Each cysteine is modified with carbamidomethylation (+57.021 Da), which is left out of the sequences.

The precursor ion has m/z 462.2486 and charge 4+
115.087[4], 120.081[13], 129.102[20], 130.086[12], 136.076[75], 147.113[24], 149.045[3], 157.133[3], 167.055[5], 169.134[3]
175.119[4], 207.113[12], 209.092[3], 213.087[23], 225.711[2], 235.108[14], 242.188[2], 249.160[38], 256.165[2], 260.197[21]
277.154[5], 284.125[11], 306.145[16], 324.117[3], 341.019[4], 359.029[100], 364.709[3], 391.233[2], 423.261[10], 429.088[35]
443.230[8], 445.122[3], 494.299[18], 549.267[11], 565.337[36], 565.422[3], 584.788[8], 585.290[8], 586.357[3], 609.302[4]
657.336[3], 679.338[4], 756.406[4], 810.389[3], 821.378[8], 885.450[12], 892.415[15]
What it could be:
1) YIKDHVEPDAIAAYLK (99%)
Formula: C86H132N20O25; Monoisotopic mass: 1844.9672 Da; Intensity explained: 63%; Bonds covered: 11 of 15; Protein: Protein disulfide-isomerase (A0A3Q7HIP9); Taxon: Solanum lycopersicum; Neutral mass: 1844.965 Da; Residues whose order the peaks leave open: Y1-I2, K3-H5, P8-D9
Peak identities: [(136.076, "imm(Y)"), (249.160, "a2"), (565.337, "y5"), (147.113, "y1"), (213.087, "internal-PD"), (260.197, "y2"), (129.102, "y1-H2O"), (494.299, "y4"), (306.145, "internal-AAY"), (235.108, "internal-AY"), (130.086, "y1-NH3"), (885.450, "b7"), (207.113, "internal-AY-CO"), (284.125, "internal-PDA"), (549.267, "b9^2"), (423.261, "y3"), (585.290, "b10^2 M+1"), (584.788, "b10^2"), (443.230, "b7^2"), (277.154, "b2"), (756.406, "b6"), (657.336, "b5"), (256.165, "internal-AIA"), (242.188, "y2-H2O")]

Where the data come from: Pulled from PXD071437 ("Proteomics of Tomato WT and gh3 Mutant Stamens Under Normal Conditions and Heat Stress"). organism=Solanum lycopersicum. Conditions of this sample: strain: Micro-Tom; material: stamens from 10 mm floral buds. The protease here was trypsin. Note that the instrument was Q Exactive.